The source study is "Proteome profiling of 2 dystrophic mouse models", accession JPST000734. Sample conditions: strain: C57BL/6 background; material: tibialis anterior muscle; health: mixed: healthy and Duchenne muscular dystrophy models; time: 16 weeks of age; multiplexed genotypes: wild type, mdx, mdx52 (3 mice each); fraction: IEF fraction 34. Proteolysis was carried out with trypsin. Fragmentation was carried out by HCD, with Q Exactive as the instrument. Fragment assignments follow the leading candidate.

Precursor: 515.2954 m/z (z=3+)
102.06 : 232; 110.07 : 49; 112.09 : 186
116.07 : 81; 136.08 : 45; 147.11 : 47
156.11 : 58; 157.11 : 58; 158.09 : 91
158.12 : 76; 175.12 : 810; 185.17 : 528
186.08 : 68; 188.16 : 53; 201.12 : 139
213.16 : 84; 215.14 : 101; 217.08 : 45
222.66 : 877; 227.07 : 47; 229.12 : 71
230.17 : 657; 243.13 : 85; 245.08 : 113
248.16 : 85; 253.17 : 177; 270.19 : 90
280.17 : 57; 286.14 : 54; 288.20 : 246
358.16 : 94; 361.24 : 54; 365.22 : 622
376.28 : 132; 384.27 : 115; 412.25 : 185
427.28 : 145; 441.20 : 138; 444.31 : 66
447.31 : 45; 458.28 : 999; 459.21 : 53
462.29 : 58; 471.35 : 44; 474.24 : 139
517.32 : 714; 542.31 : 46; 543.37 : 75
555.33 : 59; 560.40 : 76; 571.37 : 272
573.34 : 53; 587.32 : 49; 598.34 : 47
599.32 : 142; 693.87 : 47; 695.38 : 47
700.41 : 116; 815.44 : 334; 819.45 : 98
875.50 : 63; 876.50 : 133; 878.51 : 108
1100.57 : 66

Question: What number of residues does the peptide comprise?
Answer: The peptide has 10 residues.

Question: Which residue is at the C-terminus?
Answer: Arginine, i.e. R.

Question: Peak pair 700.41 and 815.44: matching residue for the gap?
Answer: Here the gap is 115.03, a match for aspartate (D) with its residue mass of 115.03.

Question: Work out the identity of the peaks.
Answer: y1 = 175.12 | y3 = 444.31 | y3^2+ = 222.66 | y4^2+ = 280.17 | y6^2+ = 365.22 | b1 = 458.28 | b2 = 571.37 | b3 = 700.41 | b4 = 815.44 | b7 = 1100.57 | y1-H2O = 157.11 | y1-NH3 = 158.09 | y3-NH3 = 427.28 | y4-NH3 = 542.31 | y5-H2O = 598.34 | y5-NH3 = 599.32 | a2 = 543.37 | internal DL-CO = 201.12 | internal LE-CO = 215.14 | internal ED-CO = 217.08 | internal ED-H2O = 227.07 | internal DL = 229.12 | internal LE = 243.13 | internal ED = 245.08 | internal LR = 270.19 | internal DLG = 286.14 | internal LED = 358.16 | imm. E = 102.06 | imm. R-NH3 = 112.09 | tag ion = 230.17

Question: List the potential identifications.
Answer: [+229.1629]-K[+100.0160]LEDLGDLRR
Estimated probability: 0.90
Alternative assignments: none close